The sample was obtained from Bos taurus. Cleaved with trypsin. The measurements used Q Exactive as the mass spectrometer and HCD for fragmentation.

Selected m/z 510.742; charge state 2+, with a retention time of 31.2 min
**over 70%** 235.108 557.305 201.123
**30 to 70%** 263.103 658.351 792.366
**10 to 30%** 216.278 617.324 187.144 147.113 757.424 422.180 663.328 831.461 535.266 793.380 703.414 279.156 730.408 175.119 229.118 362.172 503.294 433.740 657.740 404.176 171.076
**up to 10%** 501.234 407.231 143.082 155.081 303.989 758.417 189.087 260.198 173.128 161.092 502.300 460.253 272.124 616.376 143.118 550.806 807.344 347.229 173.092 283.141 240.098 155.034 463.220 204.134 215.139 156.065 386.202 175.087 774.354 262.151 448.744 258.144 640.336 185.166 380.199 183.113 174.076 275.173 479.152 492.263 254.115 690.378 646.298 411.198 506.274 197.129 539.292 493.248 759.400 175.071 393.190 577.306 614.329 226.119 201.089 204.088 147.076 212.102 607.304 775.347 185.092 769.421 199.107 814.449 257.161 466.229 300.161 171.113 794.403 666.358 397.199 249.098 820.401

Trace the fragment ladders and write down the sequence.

The precursor sits at m/z 510.742 with charge 2+, so the neutral mass is 1019.469 Da.

y fragments, read from the C-terminus, starting with one water and one proton (19.018):
y1 175.119: +156.101 = R
y2 262.151: +87.032 = S
y3 422.180: +160.029 = C(+57.02)
y4 535.266: +113.086 = L/I
y5 663.328: +128.062 = Q
y6 792.366: +129.038 = E
Mass difference, last y ion to MH+: 228.11 = maybe D + L/I, or E + V, or M + P; order not shown

Reading, N- to C-terminus: {228.11}EQLC[Carbamidomethyl]SR (unresolved stretches are given as masses). Read L as L or I.

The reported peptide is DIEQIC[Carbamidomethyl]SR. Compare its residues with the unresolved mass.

DI accounts for the 228.11 gap (calc. 228.111).
The whole peptide comes to 1019.471 Da, against 1019.469 measured.

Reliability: almost certain, 99%
Peak annotations:
y1	175.119
a2	201.123
b2	229.118
y2	262.151
y3	422.180
y4	535.266
y5-NH3	646.298
y5	663.328
y6-H2O	774.354
y6-NH3	775.347
y6	792.366
Probably mixed in: DFVTPGQQK (2+, m/z 510.26): y1 147.113, b2 263.103, y2 275.173, b3 362.172, y4 460.253, b4 463.220, y5 557.305, y6 658.351, y7 757.424